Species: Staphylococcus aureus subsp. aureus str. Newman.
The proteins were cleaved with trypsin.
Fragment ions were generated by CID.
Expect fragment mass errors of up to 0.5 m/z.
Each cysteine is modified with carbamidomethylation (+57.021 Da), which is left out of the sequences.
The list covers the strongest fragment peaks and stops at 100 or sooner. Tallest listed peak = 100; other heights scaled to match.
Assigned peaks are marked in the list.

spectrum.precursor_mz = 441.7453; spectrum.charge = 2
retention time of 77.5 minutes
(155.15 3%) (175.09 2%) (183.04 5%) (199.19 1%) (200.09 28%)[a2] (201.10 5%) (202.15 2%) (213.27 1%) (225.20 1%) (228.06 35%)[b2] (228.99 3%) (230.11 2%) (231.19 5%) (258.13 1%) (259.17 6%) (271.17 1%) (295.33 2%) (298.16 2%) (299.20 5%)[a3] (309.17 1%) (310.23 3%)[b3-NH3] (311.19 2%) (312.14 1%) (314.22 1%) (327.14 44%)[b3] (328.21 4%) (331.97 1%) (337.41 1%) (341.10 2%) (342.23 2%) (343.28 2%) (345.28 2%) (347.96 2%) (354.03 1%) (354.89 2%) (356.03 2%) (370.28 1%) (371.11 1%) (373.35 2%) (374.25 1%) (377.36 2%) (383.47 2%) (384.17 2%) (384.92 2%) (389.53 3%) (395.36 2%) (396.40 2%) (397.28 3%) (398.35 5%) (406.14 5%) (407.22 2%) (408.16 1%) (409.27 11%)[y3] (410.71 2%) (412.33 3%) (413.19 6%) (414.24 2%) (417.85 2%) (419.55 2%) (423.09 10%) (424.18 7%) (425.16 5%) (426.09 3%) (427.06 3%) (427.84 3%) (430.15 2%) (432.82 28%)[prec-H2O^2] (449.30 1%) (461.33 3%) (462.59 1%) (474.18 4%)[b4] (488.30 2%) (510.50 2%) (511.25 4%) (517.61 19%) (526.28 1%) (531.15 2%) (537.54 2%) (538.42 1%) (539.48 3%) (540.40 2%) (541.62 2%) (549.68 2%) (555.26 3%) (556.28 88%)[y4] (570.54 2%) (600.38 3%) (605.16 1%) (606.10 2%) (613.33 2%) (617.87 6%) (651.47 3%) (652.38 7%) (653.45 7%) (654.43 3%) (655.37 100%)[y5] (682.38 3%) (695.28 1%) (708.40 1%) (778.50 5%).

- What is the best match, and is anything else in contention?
  NLVFFSR 0.98

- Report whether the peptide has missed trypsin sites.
  No missed cleavages.

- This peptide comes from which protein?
  Uncharacterized protein (NWMN_2386, A0A0H3KIS6), residues 682 to 688.